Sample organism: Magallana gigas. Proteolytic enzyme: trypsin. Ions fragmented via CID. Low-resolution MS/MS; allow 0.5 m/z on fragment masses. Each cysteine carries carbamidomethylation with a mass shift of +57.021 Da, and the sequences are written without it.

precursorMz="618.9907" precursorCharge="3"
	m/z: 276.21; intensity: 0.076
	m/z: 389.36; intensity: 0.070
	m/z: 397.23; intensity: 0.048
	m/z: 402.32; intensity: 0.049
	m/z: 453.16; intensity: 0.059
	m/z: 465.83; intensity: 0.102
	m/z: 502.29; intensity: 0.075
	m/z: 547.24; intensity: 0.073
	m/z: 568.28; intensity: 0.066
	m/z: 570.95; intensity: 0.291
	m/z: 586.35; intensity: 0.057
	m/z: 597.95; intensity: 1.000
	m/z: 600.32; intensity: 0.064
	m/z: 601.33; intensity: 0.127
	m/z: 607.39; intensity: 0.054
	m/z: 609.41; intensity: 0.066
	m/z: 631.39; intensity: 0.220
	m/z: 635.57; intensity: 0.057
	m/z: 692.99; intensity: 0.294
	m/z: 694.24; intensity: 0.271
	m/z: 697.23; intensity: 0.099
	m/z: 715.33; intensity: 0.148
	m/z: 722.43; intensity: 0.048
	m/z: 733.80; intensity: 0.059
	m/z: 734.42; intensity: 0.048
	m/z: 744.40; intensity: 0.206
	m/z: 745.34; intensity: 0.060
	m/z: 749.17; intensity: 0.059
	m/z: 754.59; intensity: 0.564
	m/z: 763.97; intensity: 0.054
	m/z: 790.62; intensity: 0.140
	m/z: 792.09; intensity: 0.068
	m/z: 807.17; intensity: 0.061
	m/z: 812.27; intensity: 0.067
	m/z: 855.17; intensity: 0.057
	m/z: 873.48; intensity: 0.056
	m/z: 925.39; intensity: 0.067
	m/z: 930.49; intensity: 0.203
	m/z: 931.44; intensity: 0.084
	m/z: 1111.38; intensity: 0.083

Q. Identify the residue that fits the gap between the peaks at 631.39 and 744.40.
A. That is a gap of 113.01, so it matches leucine or isoleucine (L/I) (residue mass 113.08).

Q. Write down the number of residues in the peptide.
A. 16 residues.

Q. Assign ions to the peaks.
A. 692.99 is y12(2+), 570.95 is y10(2+), 631.39 is y5, 744.40 is y6, 930.49 is y8, 715.33 is b6, 790.62 is b14(2+), 465.83 is y8(2+), 697.23 is b6-H2O, 931.44 is y8 M+1, 1111.38 is b10, 276.21 is y2, 502.29 is y4, 547.24 is b10-H2O(2+), 389.36 is y3, 812.27 is b7, 925.39 is b8, 568.28 is b5-H2O, 807.17 is y14(2+), 745.34 is y6 M+1, 453.16 is b4-H2O, 733.80 is b13(2+), 635.57 is y11(2+), 586.35 is b5, 873.48 is y7

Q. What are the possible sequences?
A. ELDLDEPLGELELIEK
Estimated confidence: 99%
Alternative assignments: n/a

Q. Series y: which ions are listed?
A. y2, y3, y4, y5, y6, y7, y8, y10, y11, y12 and y14.

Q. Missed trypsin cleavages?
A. No.